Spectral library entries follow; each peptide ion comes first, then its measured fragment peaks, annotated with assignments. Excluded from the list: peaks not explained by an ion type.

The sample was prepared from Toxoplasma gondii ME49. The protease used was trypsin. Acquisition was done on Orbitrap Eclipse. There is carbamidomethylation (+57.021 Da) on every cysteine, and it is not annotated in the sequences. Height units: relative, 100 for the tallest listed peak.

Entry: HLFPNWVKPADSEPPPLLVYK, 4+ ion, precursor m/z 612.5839
(110.07, 14) immonium H
(129.10, 10) y1-H2O
(136.08, 8) immonium Y
(147.11, 7) y1
(159.09, 9) immonium W
(169.10, 5) internal PA
(195.11, 6) internal PP
(211.14, 11) internal PL
(223.16, 19) a2
(251.15, 44) b2
(284.12, 20) internal PAD
(310.18, 12) y2
(324.23, 10) internal PLL
(366.74, 9) y6^2
(371.16, 6) internal PADS
(380.21, 34) b3-H2O
(398.22, 30) b3
(405.25, 6) internal PPPL
(409.25, 6) y3
(415.26, 57) y7^2
(421.28, 13) internal PPLL
(423.30, 5) internal PLLV
(463.79, 85) y8^2
(497.25, 8) internal PNWV
(500.20, 18) internal PADSE
(518.33, 8) internal PPPLL
(520.35, 15) internal PPLLV
(609.32, 12) b5
(617.40, 12) internal PPPLLV
(653.34, 12) b11^2
(687.85, 10) b12-H2O^2
(696.86, 11) b12^2
(732.47, 60) y6
(752.87, 6) b13-NH3^2
(761.38, 22) b13^2
(767.40, 7) a6
(795.39, 19) b6
(829.52, 100) y7
(866.46, 5) a7
(877.43, 5) b7-NH3
(894.46, 46) b7
(926.57, 53) y8
(1022.56, 9) b8
Reliability: 99%

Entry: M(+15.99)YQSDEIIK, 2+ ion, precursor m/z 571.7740
(84.04, 7) immonium E-H2O
(84.08, 7) immonium K-NH3
(86.10, 24) immonium L/I
(101.07, 9) immonium Q
(129.10, 17) y1-H2O
(130.09, 21) y1-NH3
(136.08, 14) immonium Y
(147.11, 37) y1
(188.10, 5) internal QS-CO
(216.10, 5) internal QS
(242.19, 4) y2-H2O
(245.08, 5) internal DE
(247.11, 6) b2-CH4SO
(260.20, 35) y2
(283.11, 100) a2
(311.11, 21) b2
(332.11, 13) internal SDE
(373.28, 14) y3
(375.17, 16) b3-CH4SO
(408.21, 5) y7-NH3^2
(439.17, 21) b3
(445.19, 17) internal SDEI
(460.17, 9) internal QSDE
(502.32, 19) y4
(539.78, 81) prec-CH4SO^2
(562.77, 5) prec-H2O^2
(563.26, 16) prec-NH3^2
(577.23, 4) b5-CH4SO
(617.35, 16) y5
(704.38, 80) y6
(706.27, 12) b6-CH4SO
(770.27, 9) b6
(815.42, 53) y7-NH3
(819.35, 22) b7-CH4SO
(832.44, 71) y7
(995.50, 36) y8
Reliability: 99%